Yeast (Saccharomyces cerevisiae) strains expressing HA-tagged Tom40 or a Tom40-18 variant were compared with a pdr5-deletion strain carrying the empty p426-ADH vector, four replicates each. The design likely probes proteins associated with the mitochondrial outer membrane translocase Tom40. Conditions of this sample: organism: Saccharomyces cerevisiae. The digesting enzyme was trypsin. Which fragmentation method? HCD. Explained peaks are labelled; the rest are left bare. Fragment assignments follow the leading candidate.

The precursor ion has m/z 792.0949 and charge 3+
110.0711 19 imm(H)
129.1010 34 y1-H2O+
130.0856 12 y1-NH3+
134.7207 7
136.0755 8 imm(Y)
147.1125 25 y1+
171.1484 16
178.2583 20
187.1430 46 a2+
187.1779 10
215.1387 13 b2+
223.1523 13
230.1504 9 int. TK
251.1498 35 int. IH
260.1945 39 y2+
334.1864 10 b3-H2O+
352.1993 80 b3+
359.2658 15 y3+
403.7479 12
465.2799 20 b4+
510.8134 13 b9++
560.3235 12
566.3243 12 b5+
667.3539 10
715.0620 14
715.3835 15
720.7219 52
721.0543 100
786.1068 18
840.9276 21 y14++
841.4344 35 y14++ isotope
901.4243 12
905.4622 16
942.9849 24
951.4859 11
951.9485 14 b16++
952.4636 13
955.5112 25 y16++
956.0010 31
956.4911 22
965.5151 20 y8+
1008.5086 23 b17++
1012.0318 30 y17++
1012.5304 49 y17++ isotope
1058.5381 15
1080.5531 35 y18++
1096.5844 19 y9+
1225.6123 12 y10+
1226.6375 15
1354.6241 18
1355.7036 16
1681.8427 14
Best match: TIHLTKPTKEEMDNYTLVLK [99%]
Calculated monoisotopic mass: 2373.2614 Da
Explained intensity: 57%
Cleavages seen: 13 of 19
Observed mass: 2373.263 Da
Order taken from the database: T1-I2, P7-K9, D13-T16